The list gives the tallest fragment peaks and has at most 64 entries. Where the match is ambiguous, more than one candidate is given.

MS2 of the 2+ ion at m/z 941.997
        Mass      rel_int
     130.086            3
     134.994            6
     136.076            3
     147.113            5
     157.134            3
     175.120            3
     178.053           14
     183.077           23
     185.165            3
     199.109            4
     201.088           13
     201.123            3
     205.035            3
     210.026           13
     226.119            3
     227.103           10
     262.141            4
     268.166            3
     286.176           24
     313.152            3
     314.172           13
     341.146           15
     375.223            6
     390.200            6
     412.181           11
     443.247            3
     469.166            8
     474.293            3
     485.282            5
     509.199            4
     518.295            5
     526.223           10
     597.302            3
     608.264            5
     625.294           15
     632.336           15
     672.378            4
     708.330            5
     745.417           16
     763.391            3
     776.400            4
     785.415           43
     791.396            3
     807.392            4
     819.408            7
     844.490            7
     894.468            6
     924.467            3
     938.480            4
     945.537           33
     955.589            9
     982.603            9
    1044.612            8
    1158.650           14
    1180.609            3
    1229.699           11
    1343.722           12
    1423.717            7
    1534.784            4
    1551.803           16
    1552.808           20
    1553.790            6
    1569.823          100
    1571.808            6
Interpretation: [Acetyl]-SAIPENANVTVLNKNEK
Confidence: confident
Mods: acetylation on the N-terminus | Chemical formula: C80H135N23O29 | Calculated monoisotopic mass: 1881.9796 Da | Share of listed intensity explained: 73% | Bonds covered: 13 of 16 | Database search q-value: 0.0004 | Source protein: Nascent polypeptide-associated complex subunit alpha (EGD2, P38879)
Peak annotations: 147.113 is y1 +K, 390.200 is y3 +NE, 518.295 is y4 +K, 632.336 is y5 +N, 745.417 is y6 +L, 844.490 is y7 +V, 945.537 is y8 +T, 1044.612 is y9 +V, 1158.650 is y10 +N, 1229.699 is y11 +A, 1343.722 is y12 +N, 672.378 is y12 2+, 1569.823 is y14 +PE, 785.415 is y14 2+, 201.088 is b2 +[Acetyl]-SA, 314.172 is b3 +I, 130.086 is y1-NH3, 1551.803 is y14-H2O, 1552.808 is y14-NH3, 183.077 is b2-H2O, 708.330 is b7-NH3, 286.176 is a3, 199.109 is int(PE-CO), 201.123 is int(VT), 227.103 is int(PE), 341.146 is int(PEN), 412.181 is int(PENA), 526.223 is int(PENAN), 625.294 is int(PENANV)

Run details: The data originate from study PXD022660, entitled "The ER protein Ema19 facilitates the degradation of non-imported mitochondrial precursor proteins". Species listed for the study: Chlamydomonas reinhardtii and Saccharomyces cerevisiae. Conditions of this sample: material: cell lysate; medium: full medium with 2% glucose; extract: GFP-Trap co-immunoprecipitation, on-bead tryptic digest. The digestion used trypsin. Acquisition was done on Q Exactive HF. Fragments with a clear isotope pattern were recalculated as singly charged ions.